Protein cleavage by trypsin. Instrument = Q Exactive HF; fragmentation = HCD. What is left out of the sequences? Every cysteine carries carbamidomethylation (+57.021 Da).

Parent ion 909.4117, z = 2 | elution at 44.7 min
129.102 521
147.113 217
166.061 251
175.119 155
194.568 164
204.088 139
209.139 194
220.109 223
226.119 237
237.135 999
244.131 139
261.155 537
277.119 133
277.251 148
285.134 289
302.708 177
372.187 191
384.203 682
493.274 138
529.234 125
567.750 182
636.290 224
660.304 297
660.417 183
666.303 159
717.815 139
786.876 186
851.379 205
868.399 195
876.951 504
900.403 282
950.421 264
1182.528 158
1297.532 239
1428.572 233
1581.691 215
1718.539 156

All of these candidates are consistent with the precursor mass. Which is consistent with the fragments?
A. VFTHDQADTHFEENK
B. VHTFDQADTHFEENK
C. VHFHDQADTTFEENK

Choice C, VHFHDQADTTFEENK.

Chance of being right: 0.99
Annotated peaks:
  129.102 y1-H2O
  147.113 y1
  209.139 a2
  237.135 b2
  244.131 y2-NH3
  261.155 y2
  277.119 internal-FE
  285.134 internal-HF
  372.187 y3-H2O
  384.203 b3
  567.750 b10-H2O++
  636.290 b5
  666.303 y5
  717.815 y12++
  851.379 y7-NH3
  868.399 y7
  900.403 precursor-H2O++
  950.421 b8
  1182.528 y10
  1297.532 y11
  1581.691 y13